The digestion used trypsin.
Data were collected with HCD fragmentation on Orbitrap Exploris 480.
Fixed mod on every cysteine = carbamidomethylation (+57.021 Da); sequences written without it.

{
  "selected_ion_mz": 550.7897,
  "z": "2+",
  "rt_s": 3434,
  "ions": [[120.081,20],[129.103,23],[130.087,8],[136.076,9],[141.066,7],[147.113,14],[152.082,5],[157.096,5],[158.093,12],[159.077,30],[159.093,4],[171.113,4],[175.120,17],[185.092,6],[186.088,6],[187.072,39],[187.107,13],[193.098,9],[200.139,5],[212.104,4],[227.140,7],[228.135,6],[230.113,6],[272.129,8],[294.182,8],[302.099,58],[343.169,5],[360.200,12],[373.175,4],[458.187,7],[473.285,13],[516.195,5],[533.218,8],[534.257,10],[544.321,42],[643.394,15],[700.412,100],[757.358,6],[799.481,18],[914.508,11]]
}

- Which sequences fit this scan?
  1. DADVGVALANR [99%]

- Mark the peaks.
  129.103: internal VG-CO
157.096: internal VG
158.093: y1-NH3
159.077: a2
171.113: internal VA
175.120: y1
186.088: internal AN
187.072: b2
228.135: internal GVA
302.099: b3
360.200: y3
458.187: b5
473.285: y4
544.321: y5
643.394: y6
700.412: y7
799.481: y8
914.508: y9

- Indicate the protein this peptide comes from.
  Band 7 domain-containing protein (A0A8R2DNE4), residues 178 to 188 (other genes whose proteins hold it: 1).

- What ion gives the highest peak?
  The m/z 700.412 peak is y7, meaning the last 7 residues (GVALANR), charge 1+.